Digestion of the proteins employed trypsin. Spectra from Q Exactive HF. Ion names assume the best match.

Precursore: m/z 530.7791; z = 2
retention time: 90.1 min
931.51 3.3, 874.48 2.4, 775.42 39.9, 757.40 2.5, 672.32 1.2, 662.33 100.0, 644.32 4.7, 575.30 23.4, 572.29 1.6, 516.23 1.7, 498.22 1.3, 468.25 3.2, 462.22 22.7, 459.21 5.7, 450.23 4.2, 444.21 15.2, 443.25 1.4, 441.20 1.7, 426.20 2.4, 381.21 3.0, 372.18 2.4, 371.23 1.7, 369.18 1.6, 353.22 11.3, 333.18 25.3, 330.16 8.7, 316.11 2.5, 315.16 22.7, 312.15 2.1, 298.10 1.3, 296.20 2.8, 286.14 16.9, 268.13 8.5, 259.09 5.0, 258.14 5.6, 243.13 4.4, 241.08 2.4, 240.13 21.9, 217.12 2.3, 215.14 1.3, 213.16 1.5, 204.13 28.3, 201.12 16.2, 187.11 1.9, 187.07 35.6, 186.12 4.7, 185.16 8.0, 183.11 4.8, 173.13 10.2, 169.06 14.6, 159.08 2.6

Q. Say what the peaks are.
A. y_2+ +GK at 204.13, y_3+ +E at 333.18, y_4+ +E at 462.22, y_5+ +L at 575.30, y_6+ +S at 662.33, y_7+ +I at 775.42, y_8+ +V at 874.48, y_9+ +G at 931.51, b_2+ +EG at 187.07, b_3+ +V at 286.14, y_2-H2O+ at 186.12, y_2-NH3+ at 187.11, y_3-H2O+ at 315.16, y_4-H2O+ at 444.21, y_6-H2O+ at 644.32, y_7-H2O+ at 757.40, b_2-H2O+ at 169.06, b_3-H2O+ at 268.13, b_4-H2O+ at 381.21, b_5-H2O+ at 468.25, a_2+ at 159.08, a_3+ at 258.14, internal-IS-CO at 173.13, internal-IS-H2O at 183.11, internal-VI-CO at 185.16, internal-IS at 201.12, internal-VI at 213.16, internal-LE-CO at 215.14, internal-EE-H2O at 241.08, internal-LE at 243.13, internal-EE at 259.09, internal-EEG-H2O at 298.10, internal-SLE-H2O at 312.15, internal-EEG at 316.11, internal-SLE at 330.16, internal-LEE at 372.18, internal-ISLE at 443.25, internal-SLEE at 459.21

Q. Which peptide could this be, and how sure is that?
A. EGVISLEEGK (0.99)

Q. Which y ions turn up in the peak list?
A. y2, y3, y4, y5, y6, y7, y8 and y9.